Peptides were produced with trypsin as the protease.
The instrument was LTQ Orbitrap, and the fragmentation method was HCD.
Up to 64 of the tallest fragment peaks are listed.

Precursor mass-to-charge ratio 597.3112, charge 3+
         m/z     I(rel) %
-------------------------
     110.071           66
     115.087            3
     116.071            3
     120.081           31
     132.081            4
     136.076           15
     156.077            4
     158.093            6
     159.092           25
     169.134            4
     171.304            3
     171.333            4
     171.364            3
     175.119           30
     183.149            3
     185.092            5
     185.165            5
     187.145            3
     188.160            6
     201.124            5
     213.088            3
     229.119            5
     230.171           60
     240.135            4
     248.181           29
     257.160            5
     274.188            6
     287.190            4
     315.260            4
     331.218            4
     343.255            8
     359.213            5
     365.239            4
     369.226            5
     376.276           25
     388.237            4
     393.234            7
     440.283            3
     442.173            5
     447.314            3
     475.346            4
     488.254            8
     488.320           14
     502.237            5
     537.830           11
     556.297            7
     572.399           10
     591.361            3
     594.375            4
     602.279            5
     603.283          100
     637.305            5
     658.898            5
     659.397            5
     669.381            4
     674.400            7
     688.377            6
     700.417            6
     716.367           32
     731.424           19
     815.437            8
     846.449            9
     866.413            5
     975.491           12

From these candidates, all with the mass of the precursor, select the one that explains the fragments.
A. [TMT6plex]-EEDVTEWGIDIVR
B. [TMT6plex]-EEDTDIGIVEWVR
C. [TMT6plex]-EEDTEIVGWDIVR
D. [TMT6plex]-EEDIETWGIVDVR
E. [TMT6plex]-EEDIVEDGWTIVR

Answer: E

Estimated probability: 99%
Annotated peaks: {"b3": 603.283, "whole tag": 230.171, "b4": 716.367, "y1": 175.119, "immonium W": 159.092, "y6": 731.424, "y4": 488.320, "y8": 975.491, "y7": 846.449, "b5": 815.437, "b2": 488.254, "y5": 674.400, "a4": 688.377, "y1-NH3": 158.093, "y2": 274.188, "b1": 359.213, "int. DI-CO": 201.124, "int. DI": 229.119, "y2-NH3": 257.160, "a1": 331.218}